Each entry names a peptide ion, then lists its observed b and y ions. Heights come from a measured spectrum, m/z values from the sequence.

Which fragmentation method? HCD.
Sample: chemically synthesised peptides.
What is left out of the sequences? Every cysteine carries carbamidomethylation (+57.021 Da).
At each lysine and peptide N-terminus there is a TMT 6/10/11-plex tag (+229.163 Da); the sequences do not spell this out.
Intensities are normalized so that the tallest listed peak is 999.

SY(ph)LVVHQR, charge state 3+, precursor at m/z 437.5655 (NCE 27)
175.119 210 y1
220.622 480 y3^2
270.156 519 y4^2
303.178 300 y2
319.690 80 y5^2
440.236 999 y3
504.759 80 b6^2
539.305 649 y4
560.232 320 b2
568.789 40 b7^2
638.373 100 y5
673.316 689 b3
772.384 629 b4
871.453 160 b5

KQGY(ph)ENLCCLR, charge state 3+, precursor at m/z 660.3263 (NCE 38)
175.119 999 y1
288.203 150 y2
294.218 270 b1^2
358.247 300 b2^2
386.758 190 b3^2
448.234 200 y3
508.273 180 b4^2
572.794 210 b5^2
587.428 80 b1
608.264 340 y4
629.815 989 b6^2
686.357 490 b7^2
721.348 250 y5
766.373 190 b8^2
835.391 350 y6
846.388 110 b9^2
902.930 360 b10^2
964.434 60 y7
1264.485 110 y9

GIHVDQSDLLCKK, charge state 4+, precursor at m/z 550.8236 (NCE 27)
269.171 589 b3^2
318.705 260 b4^2
367.270 50 y2^2
376.219 869 b5^2
376.276 70 y1
400.276 120 b2
440.248 480 b6^2
447.286 380 y3^2
483.764 200 b7^2
483.955 50 y8^3
503.828 430 y4^2
537.335 599 b3
541.277 539 b8^2
555.320 60 y10^3
560.370 460 y5^2
597.819 180 b9^2
617.883 500 y6^2
636.403 70 b4
654.361 40 b10^2
661.399 919 y7^2
725.429 619 y8^2
751.430 80 b5
782.942 999 y9^2
832.476 100 y10^2

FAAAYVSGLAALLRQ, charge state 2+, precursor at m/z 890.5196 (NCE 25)
147.076 120 y1
377.239 400 b1
448.276 470 b2
519.313 460 b3
590.350 370 b4
753.413 300 b5
817.485 999 b14^2
841.525 230 y8
852.482 400 b6
928.557 450 y9
939.514 300 b7
1027.626 340 y10
1109.619 120 b9
1190.689 200 y11
1261.726 320 y12
1332.763 250 y13
1364.778 110 b12
1403.801 300 y14

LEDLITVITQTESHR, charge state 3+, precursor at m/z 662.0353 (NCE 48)
175.119 200 y1
312.178 50 y2
343.254 80 b1
399.210 100 y3
472.297 90 b2
528.253 40 y4
587.324 999 b3
629.300 90 y5
700.408 509 b4
757.359 30 y6
813.492 170 b5
858.406 110 y7
914.540 60 b6
971.490 50 y8
1070.559 10 y9

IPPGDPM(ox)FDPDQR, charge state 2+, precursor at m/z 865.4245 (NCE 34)
175.119 60 y1
303.178 909 y2
343.254 889 b1
440.307 40 b2
511.224 20 y8^2
515.257 999 y4
630.284 20 y5
645.775 40 y11^2
694.301 180 y12^2
709.408 280 b5
777.353 10 y6
1021.441 240 y8
1215.592 30 b9
1290.542 10 y11
1387.595 50 y12

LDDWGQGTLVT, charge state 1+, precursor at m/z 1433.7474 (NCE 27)
343.254 40 b1
458.281 140 b2
573.308 410 b3
759.387 210 b4
816.409 130 b5
861.446 30 y8
944.468 310 b6
1001.489 140 b7
1102.537 280 b8
1215.621 519 b9
1314.689 999 b10

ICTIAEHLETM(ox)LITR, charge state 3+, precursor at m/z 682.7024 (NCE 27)
527.781 999 b7^2
565.305 333 y9^2
584.323 500 b8^2
648.845 333 b9^2
750.418 166 y6
879.460 333 y7
917.496 500 b6
992.544 333 y8

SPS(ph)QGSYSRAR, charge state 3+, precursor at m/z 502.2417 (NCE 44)
175.119 589 y1
245.148 60 y4^2
246.156 210 y2
317.202 999 b1
326.680 80 y5^2
370.196 90 y6^2
398.707 70 y7^2
414.255 50 b2
462.736 60 y8^2
489.289 70 y4
652.353 50 y5
739.385 50 y6
796.406 60 y7

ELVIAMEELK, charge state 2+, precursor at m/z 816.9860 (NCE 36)
359.213 609 b1
376.276 380 y1
472.297 719 b2
489.360 360 y2
571.365 999 b3
618.402 280 y3
684.449 629 b4
747.445 200 y4
755.486 480 b5
878.485 250 y5
886.527 100 b6
949.523 639 y6
1015.570 170 b7
1062.607 559 y7
1144.612 320 b8
1161.675 240 y8
1257.696 80 b9
1274.759 100 y9

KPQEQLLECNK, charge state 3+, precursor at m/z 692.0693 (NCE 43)
294.218 140 b1^2
325.678 20 y3^2
342.744 20 b2^2
376.276 280 y1
406.773 180 b3^2
471.295 539 b4^2
490.319 210 y2
535.324 999 b5^2
587.428 480 b1
591.866 290 b6^2
648.408 60 b7^2
650.349 330 y3
712.929 60 b8^2
779.392 340 y4
812.539 30 b3
892.476 220 y5
941.582 90 b4
1005.560 100 y6
1069.641 80 b5
1182.725 30 b6
1262.661 30 y8
1487.773 60 y10

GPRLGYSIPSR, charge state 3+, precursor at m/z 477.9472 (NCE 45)
175.119 999 y1
180.106 40 y3^2
262.151 120 y2
270.676 200 b3^2
287.192 599 b1
327.218 10 b4^2
355.729 90 b5^2
359.204 709 y3
384.244 30 b2
437.261 160 b6^2
472.288 200 y4
480.777 400 b7^2
537.319 30 b8^2
540.346 20 b3
559.320 360 y5
573.325 30 y10^2
710.451 20 b5
722.383 120 y6
779.405 390 y7
873.514 70 b6
892.489 230 y8
960.546 120 b7
1073.630 30 b8